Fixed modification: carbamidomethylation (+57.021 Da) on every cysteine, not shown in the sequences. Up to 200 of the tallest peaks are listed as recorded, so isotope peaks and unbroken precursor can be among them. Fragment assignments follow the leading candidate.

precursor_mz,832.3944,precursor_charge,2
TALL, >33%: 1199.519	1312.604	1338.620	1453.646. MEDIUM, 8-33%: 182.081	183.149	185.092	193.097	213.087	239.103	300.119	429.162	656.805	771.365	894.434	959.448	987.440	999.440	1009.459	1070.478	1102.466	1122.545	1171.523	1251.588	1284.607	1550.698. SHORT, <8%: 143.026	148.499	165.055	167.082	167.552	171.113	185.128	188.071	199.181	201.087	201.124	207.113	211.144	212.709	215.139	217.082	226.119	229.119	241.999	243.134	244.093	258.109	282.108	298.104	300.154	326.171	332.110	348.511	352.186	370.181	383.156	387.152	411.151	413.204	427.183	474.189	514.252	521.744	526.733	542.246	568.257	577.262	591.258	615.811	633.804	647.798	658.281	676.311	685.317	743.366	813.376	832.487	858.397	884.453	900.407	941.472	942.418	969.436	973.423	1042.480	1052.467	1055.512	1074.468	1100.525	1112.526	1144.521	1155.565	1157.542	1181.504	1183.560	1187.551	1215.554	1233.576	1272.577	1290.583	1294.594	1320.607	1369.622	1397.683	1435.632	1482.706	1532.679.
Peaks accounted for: 182.081 = y1 | 239.103 = y2 | 352.186 = y3 | 894.434 = y8 | 1009.459 = y9 | 1122.545 = y10 | 1251.588 = y11 | 1338.620 = y12 | 1453.646 = y13 | 1550.698 = y14 | 211.144 = b2 | 326.171 = b3 | 413.204 = b4 | 542.246 = b5 | 1112.526 = b10 | 1183.560 = b11 | 1312.604 = b12 | 656.805 = b12++ | 1482.706 = b14 | 1233.576 = y11-H2O | 1320.607 = y12-H2O | 1435.632 = y13-H2O | 1532.679 = y14-H2O | 1294.594 = b12-H2O | 647.798 = b12-H2O++ | 183.149 = a2 | 514.252 = a5 | 1155.565 = a11 | 1284.607 = a12 | 258.109 = int(EGA) | 282.108 = int(PDS-H2O) | 300.119 = int(PDS) | 300.154 = int(EIG) | 332.110 = int(DSE) | 387.152 = int(EGAE) | 429.162 = int(PDSE)
Possible identities:
1) IPDSEIDREGAEIGY, very high
Modifications: none | Calculated mass: 1662.7737 Da | Matched intensity: 47% | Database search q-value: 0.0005 | Species: Caenorhabditis elegans | Observed mass: 1662.774 Da | Order not fixed by the main ion series: R8-G10

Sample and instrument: Sample from Caenorhabditis elegans. The sample: strain: syp-4::ha(ie29); gfp::cosa-1(meIs8); genotype: HA-tagged SYP-4, GFP-tagged COSA-1; material: meiotic nuclei from germline; time: young adult (48 hours after L1); medium: peptone-enriched nematode growth medium with E. coli OP50; treatment: bait: anti-HA antibody (SYP-4::HA); extract: anti-HA immunoprecipitation, in-gel digestion. Proteolytic enzyme: chymotrypsin.